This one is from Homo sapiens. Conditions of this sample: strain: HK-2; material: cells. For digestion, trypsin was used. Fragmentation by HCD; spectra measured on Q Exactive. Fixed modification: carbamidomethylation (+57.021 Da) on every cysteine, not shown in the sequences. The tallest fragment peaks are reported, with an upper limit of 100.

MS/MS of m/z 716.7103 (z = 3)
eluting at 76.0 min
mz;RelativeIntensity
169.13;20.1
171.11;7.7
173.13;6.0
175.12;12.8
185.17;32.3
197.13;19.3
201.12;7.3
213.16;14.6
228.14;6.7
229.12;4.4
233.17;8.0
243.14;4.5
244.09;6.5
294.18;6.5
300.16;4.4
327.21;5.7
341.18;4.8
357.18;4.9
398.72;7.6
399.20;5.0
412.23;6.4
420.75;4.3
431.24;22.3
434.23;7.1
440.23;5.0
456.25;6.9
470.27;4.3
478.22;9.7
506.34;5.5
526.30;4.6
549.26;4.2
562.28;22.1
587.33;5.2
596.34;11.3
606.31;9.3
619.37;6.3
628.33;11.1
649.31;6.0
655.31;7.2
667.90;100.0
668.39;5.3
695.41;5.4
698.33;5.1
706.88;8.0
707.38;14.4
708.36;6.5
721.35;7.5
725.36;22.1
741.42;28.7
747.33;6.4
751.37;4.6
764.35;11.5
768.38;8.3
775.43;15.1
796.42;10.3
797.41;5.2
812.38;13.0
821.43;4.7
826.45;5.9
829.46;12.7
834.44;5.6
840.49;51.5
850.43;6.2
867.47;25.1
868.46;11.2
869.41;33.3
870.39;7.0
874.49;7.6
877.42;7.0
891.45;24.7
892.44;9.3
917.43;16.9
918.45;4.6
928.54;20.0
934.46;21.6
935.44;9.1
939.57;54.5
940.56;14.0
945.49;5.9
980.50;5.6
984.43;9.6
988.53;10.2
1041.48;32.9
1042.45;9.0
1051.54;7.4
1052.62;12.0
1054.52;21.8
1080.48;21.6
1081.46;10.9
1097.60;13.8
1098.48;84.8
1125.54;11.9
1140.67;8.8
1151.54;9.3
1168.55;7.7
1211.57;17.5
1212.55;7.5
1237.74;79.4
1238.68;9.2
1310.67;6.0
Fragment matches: 649.31: y5, 764.35: y6, 877.42: y7, 934.46: y8, 549.26: y9++, 1168.55: y10, 213.16: b2, 327.21: b3, 456.25: b4, 796.42: b8, 867.47: b9, 747.33: y6-NH3, 917.43: y8-NH3, 1080.48: y9-NH3, 1151.54: y10-NH3, 707.38: b7-H2O, 708.36: b7-NH3, 850.43: b9-NH3, 185.17: a2
Assignment: VINEPTAAALAYGLDKSEDK(+43.01)
Estimated probability: 45%
Alternative assignments: VINEPTAAALAYGLDK(+43.01)SEDK (45%)
Positional isomers that this scan does not fully resolve.
Source protein: Stress-70 protein, mitochondrial (HSPA9, P38646)
Location: 219-238